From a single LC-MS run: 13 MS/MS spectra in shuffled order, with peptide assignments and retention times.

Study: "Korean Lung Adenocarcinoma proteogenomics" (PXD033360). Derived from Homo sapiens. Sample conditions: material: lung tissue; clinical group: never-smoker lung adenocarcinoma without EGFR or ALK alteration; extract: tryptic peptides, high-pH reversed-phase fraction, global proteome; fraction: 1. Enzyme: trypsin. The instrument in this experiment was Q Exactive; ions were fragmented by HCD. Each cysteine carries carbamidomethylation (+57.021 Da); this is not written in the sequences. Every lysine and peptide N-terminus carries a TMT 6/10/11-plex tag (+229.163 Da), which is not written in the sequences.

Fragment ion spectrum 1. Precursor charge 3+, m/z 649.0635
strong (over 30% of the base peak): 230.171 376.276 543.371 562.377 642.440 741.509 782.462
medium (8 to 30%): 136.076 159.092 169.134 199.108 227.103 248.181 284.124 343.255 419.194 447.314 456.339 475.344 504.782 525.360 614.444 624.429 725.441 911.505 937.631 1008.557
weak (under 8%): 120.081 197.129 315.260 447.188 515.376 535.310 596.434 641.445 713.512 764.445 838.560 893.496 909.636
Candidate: LLSVVPVPEGYSVK
Conf.: very high, 99%
Fragment assignments:
376.276  y1
475.344  y2
562.377  y3
725.441  y4
782.462  y5
911.505  y6
1008.557  y7
504.782  y7 2+
343.255  b1
456.339  b2
543.371  b3
642.440  b4
741.509  b5
838.560  b6
937.631  b7
764.445  y5-H2O
893.496  y6-H2O
525.360  b3-H2O
624.429  b4-H2O
315.260  a1
515.376  a3
614.444  a4
713.512  a5
909.636  a7
169.134  internal-VP-CO
197.129  internal-VP
199.108  internal-PE-CO
227.103  internal-PE
284.124  internal-PEG
447.188  internal-PEGY
136.076  immonium Y
230.171  whole tag
tR = 167.9 min

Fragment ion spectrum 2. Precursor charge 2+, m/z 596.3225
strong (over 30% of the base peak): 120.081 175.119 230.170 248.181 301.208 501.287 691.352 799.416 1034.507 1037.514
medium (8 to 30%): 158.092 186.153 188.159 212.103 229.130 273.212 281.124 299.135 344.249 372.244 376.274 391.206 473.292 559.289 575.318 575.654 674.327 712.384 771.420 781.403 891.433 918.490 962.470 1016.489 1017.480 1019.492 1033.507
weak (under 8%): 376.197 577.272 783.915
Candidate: AAEPNSFAR
Conf.: high, 90%
Fragment assignments:
175.119  y1
691.352  y6
891.433  y8
301.208  b1
372.244  b2
501.287  b3
712.384  b5
799.416  b6
158.092  y1-NH3
229.130  y2-NH3
376.197  y3-NH3
577.272  y5-NH3
674.327  y6-NH3
781.403  b6-H2O
273.212  a1
344.249  a2
473.292  a3
771.420  a6
212.103  internal-PN
281.124  internal-PNS-H2O
299.135  internal-PNS
120.081  immonium F
230.170  whole tag
tR = 93.1 min

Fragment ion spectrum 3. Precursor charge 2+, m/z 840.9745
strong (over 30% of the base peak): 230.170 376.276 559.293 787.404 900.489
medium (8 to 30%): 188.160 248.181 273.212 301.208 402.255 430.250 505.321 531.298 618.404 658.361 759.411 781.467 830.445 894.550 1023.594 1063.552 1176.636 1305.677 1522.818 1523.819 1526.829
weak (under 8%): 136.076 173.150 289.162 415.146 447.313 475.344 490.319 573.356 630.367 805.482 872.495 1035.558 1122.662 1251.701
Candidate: AEEVELYLEK
Conf.: very high, 99%
Fragment assignments:
376.276  y1
505.321  y2
618.404  y3
781.467  y4
894.550  y5
1023.594  y6
1122.662  y7
1251.701  y8
301.208  b1
430.250  b2
559.293  b3
658.361  b4
787.404  b5
900.489  b6
1063.552  b7
1176.636  b8
1305.677  b9
273.212  a1
402.255  a2
531.298  a3
630.367  a4
759.411  a5
872.495  a6
1035.558  a7
136.076  immonium Y
230.170  whole tag
tR = 157.4 min

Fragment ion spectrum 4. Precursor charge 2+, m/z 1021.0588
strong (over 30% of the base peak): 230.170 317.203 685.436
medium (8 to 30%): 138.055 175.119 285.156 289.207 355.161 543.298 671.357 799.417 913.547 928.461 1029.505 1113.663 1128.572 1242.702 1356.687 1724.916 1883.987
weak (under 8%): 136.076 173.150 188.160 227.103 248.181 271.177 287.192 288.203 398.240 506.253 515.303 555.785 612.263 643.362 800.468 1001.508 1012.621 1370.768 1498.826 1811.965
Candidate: SPEQQETVLDGNLIIR
Conf.: very high, 99%
Fragment assignments:
175.119  y1
288.203  y2
685.436  y6
800.468  y7
913.547  y8
1012.621  y9
1113.663  y10
1242.702  y11
1370.768  y12
1498.826  y13
1724.916  y15
317.203  b1
543.298  b3
671.357  b4
799.417  b5
928.461  b6
1029.505  b7
1128.572  b8
1356.687  b10
271.177  y2-NH3
289.207  a1
515.303  a3
643.362  a4
1001.508  a7
227.103  internal-PE
285.156  internal-GNL
355.161  internal-PEQ
398.240  internal-GNLI
612.263  internal-PEQQE
230.170  whole tag
tR = 152.2 min

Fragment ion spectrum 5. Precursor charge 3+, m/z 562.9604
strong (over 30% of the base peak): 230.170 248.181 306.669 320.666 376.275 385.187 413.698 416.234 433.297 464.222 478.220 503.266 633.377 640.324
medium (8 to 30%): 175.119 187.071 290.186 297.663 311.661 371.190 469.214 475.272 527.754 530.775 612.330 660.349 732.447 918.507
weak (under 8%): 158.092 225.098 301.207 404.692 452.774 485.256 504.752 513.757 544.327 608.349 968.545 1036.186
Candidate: ADSHEGEVAEGK
Conf.: very high, 99%
Fragment assignments:
376.275  y1
433.297  y2
633.377  y4
732.447  y5
918.507  y7
301.207  b1
416.234  b2
503.266  b3
640.324  b4
320.666  b4 2+
385.187  b5 2+
413.698  b6 2+
478.220  b7 2+
527.754  b8 2+
544.327  y3-H2O
485.256  b3-H2O
311.661  b4-H2O 2+
404.692  b6-H2O 2+
469.214  b7-H2O 2+
475.272  a3
612.330  a4
187.071  internal-EG
225.098  internal-SH
230.170  whole tag
tR = 82.2 min

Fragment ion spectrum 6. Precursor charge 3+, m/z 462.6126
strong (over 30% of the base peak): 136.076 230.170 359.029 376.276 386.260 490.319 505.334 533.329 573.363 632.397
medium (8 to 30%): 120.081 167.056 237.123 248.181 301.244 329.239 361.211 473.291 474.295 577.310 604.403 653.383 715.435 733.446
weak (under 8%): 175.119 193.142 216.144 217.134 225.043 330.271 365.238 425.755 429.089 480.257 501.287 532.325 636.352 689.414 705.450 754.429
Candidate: VGFVTYNK
Conf.: very high, 99%
Fragment assignments:
376.276  y1
490.319  y2
653.383  y3
754.429  y4
329.239  b1
386.260  b2
533.329  b3
632.397  b4
733.446  b5
473.291  y2-NH3
636.352  y3-NH3
715.435  b5-H2O
301.244  a1
505.334  a3
604.403  a4
705.450  a5
120.081  immonium F
136.076  immonium Y
230.170  whole tag
tR = 137.3 min

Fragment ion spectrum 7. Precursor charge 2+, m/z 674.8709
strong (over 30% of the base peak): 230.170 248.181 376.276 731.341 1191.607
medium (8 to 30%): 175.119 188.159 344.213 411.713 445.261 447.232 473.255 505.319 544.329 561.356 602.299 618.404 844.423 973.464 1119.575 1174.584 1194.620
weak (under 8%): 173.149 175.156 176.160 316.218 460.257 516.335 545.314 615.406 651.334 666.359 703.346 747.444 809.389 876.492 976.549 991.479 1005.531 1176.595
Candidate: NEEELEK
Conf.: very high, 99%
Fragment assignments:
376.276  y1
505.319  y2
618.404  y3
747.444  y4
876.492  y5
1005.531  y6
344.213  b1
473.255  b2
602.299  b3
731.341  b4
844.423  b5
973.464  b6
316.218  a1
445.261  a2
703.346  a4
666.359  parent-NH3 2+
230.170  whole tag
tR = 101.8 min

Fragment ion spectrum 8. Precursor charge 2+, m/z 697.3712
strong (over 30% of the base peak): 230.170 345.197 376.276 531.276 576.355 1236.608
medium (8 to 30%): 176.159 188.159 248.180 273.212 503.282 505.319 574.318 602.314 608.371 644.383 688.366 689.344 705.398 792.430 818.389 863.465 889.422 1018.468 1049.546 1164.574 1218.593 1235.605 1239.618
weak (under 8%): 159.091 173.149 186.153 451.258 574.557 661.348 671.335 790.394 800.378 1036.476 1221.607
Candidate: DWASEAEK
Conf.: very high, 99%
Fragment assignments:
376.276  y1
505.319  y2
576.355  y3
705.398  y4
792.430  y5
863.465  y6
1049.546  y7
345.197  b1
531.276  b2
602.314  b3
689.344  b4
818.389  b5
889.422  b6
1018.468  b7
671.335  b4-H2O
800.378  b5-H2O
503.282  a2
574.318  a3
661.348  a4
790.394  a5
688.366  parent-H2O 2+
159.091  immonium W
230.170  whole tag
tR = 120.7 min

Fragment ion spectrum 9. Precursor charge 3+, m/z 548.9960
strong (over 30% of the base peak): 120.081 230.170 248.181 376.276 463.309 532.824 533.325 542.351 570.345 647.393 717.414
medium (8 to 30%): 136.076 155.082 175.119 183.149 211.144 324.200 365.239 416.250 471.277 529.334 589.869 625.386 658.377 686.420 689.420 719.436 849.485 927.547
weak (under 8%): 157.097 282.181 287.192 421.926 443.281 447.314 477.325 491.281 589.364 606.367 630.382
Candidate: GPSVFPLAPSSK
Conf.: very high, 99%
Fragment assignments:
376.276  y1
463.309  y2
647.393  y4
324.200  y4 2+
287.192  b1
471.277  b3
570.345  b4
717.414  b5
927.547  b7
443.281  a3
542.351  a4
689.420  a5
183.149  internal-PL-CO
211.144  internal-PL
282.181  internal-PLA
120.081  immonium F
230.170  whole tag
tR = 149.8 min

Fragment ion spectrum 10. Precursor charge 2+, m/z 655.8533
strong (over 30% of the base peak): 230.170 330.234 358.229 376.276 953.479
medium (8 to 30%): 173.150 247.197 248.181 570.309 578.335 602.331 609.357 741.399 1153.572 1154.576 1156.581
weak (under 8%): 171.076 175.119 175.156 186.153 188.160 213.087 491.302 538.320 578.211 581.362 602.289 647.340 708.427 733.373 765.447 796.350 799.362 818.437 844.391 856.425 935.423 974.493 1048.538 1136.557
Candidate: QPDYSDK
Conf.: very high, 99%
Fragment assignments:
376.276  y1
491.302  y2
578.335  y3
741.399  y4
856.425  y5
953.479  y6
358.229  b1
570.309  b3
733.373  b4
935.423  b6
330.234  a1
647.340  parent-NH3 2+
213.087  internal-PD
578.211  internal-PDYSD
230.170  whole tag
tR = 94.1 min

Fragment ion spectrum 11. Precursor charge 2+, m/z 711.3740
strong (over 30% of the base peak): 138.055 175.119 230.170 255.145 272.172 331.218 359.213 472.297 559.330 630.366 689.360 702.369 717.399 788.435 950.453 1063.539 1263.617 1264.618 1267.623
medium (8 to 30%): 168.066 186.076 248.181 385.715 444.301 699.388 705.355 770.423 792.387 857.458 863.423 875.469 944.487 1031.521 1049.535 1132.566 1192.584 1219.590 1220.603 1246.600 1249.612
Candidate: ELSASASSSTPR
Conf.: very high, 99%
Fragment assignments:
175.119  y1
272.172  y2
705.355  y7
792.387  y8
863.423  y9
950.453  y10
1063.539  y11
359.213  b1
472.297  b2
559.330  b3
630.366  b4
717.399  b5
788.435  b6
875.469  b7
1049.535  b9
255.145  y2-NH3
699.388  b5-H2O
770.423  b6-H2O
857.458  b7-H2O
944.487  b8-H2O
1031.521  b9-H2O
1132.566  b10-H2O
331.218  a1
444.301  a2
702.369  parent-H2O 2+
230.170  whole tag
tR = 89.5 min

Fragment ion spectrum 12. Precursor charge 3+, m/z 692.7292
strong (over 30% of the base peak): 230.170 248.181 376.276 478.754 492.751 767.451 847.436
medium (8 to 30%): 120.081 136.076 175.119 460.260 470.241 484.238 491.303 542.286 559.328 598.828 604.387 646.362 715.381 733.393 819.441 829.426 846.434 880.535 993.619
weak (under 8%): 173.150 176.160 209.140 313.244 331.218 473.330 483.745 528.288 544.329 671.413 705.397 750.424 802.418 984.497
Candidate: TEVSSNHVLIYLDK
Conf.: very high, 99%
Fragment assignments:
376.276  y1
491.303  y2
604.387  y3
767.451  y4
880.535  y5
993.619  y6
331.218  b1
460.260  b2
559.328  b3
646.362  b4
733.393  b5
847.436  b6
984.497  b7
492.751  b7 2+
542.286  b8 2+
598.828  b9 2+
750.424  y4-NH3
715.381  b5-H2O
829.426  b6-H2O
483.745  b7-H2O 2+
484.238  b7-NH3 2+
705.397  a5
819.441  a6
136.076  immonium Y
230.170  whole tag
tR = 143.1 min

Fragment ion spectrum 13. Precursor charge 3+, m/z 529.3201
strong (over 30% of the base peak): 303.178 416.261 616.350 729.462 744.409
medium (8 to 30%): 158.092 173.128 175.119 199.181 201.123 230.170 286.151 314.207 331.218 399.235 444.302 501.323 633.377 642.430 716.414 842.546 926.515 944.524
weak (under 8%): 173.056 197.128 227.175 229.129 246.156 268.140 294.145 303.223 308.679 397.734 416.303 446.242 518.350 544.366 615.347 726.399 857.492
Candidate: TLGDQLSLLLGAR
Conf.: very high, 99%
Fragment assignments:
175.119  y1
246.156  y2
303.178  y3
416.261  y4
642.430  y6
729.462  y7
842.546  y8
331.218  b1
444.302  b2
501.323  b3
616.350  b4
744.409  b5
857.492  b6
944.524  b7
158.092  y1-NH3
229.129  y2-NH3
286.151  y3-NH3
399.235  y4-NH3
726.399  b5-H2O
926.515  b7-H2O
303.223  a1
416.303  a2
716.414  a5
173.056  internal-GD
173.128  internal-LS-CO
199.181  internal-LL-CO
201.123  internal-LS
227.175  internal-LL
314.207  internal-LSL
230.170  whole tag
tR = 174.2 min